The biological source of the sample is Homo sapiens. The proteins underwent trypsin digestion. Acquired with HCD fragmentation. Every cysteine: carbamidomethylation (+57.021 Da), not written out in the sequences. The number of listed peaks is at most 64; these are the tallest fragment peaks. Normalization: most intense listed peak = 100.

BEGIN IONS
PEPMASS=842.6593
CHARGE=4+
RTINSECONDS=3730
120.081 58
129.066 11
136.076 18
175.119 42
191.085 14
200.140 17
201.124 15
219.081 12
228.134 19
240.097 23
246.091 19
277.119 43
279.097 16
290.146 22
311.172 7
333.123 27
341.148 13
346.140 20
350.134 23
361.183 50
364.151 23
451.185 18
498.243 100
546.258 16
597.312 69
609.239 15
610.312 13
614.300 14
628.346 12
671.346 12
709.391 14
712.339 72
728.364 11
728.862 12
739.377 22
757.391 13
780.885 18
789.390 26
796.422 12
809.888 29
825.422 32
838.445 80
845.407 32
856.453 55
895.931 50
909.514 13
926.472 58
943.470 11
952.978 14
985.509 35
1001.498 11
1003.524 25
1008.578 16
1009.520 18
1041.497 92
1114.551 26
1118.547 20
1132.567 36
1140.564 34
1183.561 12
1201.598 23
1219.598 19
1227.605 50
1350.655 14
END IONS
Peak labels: imm(F) = 120.081, imm(Y) = 136.076, y1 = 175.119, internal SM-CO = 191.085, internal NL-CO = 200.140, internal LS = 201.124, internal SM = 219.081, internal NL = 228.134, b2-H2O = 240.097, internal MN = 246.091, internal FE = 277.119, internal YD = 279.097, y2 = 290.146, internal SMN = 333.123, b3-H2O = 341.148, internal FES-H2O = 346.140, internal AYD = 350.134, y3 = 361.183, internal FES = 364.151, internal TAYD = 451.185, y4 = 498.243, y5 = 597.312, b10(2+) = 610.312, y11(2+) = 614.300, b5 = 628.346, y6 = 712.339, y13(2+) = 728.364, y13(2+) isotope = 728.862, b6-H2O = 739.377, b6 = 757.391, b13-NH3(2+) = 780.885, b13(2+) = 789.390, y14(2+) = 809.888, y7 = 825.422, b7-H2O = 838.445, y15(2+) = 845.407, b7 = 856.453, y16(2+) = 895.931, y8 = 926.472, y17-H2O(2+) = 943.470, b8-H2O = 985.509, b8 = 1003.524, y9 = 1041.497, b19(2+) = 1114.551, y20(2+) = 1118.547, b9 = 1132.567, y10 = 1140.564, b10-H2O = 1201.598, b10 = 1219.598, y11 = 1227.605, b11 = 1350.655
Candidates:
* EQTLREVFESMNLTAYDLSVDTLDVHADR (near certain, 99%)
Mods: none
Elemental formula: C144H227N39O52S
Calculated mass: 3366.6038 Da
Precursor error: +1.3 ppm
Explained intensity: 90%
Bond coverage: 22 of 28
From protein: AMP deaminase 2 (AMPD2, Q01433)
Taxon: Homo sapiens
Order not fixed by the main ion series: E1-R5, N12-L13, D17-L18